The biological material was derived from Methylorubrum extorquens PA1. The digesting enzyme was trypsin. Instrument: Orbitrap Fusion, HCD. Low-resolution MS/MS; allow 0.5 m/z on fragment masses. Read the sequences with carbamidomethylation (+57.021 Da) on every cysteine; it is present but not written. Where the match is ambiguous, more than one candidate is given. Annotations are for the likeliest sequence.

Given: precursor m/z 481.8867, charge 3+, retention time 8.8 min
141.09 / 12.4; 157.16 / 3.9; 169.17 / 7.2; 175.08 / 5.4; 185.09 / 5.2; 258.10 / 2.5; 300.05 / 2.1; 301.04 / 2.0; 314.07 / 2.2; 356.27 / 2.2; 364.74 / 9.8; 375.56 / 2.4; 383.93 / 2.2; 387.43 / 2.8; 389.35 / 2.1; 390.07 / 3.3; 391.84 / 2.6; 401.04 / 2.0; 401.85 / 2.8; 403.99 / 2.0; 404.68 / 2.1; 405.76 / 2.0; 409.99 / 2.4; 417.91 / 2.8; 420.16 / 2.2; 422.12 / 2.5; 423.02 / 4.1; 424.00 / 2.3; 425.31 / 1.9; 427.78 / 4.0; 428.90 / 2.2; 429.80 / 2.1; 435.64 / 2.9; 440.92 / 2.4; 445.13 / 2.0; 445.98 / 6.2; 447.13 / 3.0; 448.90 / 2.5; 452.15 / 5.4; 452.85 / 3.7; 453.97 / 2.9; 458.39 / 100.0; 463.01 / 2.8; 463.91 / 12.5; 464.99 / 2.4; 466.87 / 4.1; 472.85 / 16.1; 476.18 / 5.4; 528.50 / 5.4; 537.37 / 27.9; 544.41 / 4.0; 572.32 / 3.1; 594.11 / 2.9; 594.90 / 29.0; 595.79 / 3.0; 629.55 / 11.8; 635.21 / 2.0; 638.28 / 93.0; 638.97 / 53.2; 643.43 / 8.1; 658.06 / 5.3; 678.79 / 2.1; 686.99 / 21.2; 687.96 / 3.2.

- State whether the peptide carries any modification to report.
  Negative.

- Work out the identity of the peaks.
  175.08: y1 | 572.32: y6 | 364.74: y7 2+ | 472.85: y9 2+ | 537.37: y10 2+ | 594.90: y11 2+ | 638.28: y12 2+ | 686.99: y13 2+ | 458.39: y13 3+ | 169.17: b2 | 463.91: y9-H2O 2+ | 629.55: y12-H2O 2+ | 141.09: a2

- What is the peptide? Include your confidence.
    APSDESERGPGGER, probability 99%

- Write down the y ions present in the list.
  y1, y6, y7, y9, y10, y11, y12 and y13.

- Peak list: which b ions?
  b2.

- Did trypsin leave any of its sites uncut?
  The count is 1, after R8.

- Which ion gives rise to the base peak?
  m/z 458.39 corresponds to y13 3+, i.e. the last 13 residues (PSDESERGPGGER), charge 3+.